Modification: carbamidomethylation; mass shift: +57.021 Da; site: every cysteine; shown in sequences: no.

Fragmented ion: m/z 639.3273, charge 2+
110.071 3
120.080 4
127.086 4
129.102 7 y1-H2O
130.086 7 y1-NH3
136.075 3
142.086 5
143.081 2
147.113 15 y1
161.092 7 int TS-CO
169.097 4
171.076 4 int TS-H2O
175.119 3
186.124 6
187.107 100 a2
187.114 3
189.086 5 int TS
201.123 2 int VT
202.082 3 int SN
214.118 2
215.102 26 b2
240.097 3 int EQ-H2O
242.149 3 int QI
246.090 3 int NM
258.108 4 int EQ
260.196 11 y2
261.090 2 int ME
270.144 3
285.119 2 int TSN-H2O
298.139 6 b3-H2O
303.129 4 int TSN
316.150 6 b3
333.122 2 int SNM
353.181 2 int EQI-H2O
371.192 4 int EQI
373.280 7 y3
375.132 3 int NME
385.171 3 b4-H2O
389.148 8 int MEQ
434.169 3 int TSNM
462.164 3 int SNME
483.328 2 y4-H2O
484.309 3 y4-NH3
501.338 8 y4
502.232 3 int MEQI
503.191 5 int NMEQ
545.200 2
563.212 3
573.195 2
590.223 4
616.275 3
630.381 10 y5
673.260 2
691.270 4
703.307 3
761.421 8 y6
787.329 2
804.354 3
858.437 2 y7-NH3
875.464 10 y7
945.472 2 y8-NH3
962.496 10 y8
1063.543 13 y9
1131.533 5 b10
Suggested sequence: DVTSNMEQIIK (99%)
PTMs: none; Molecular formula: C53H92N14O20S; Monoisotopic mass: 1276.6333 Da; Bonds covered: 9 of 10; Order not shown by the fragments: D1-V2

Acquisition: Material from Homo sapiens was analysed. Sample conditions: clinical group: histologically normal; time: adult; material: heart; extract: SDS-PAGE gel protein fractionation; method: gel fractionation, LTQ Orbitrap Elite; fraction: 09. For these spectra the fragmentation method was HCD.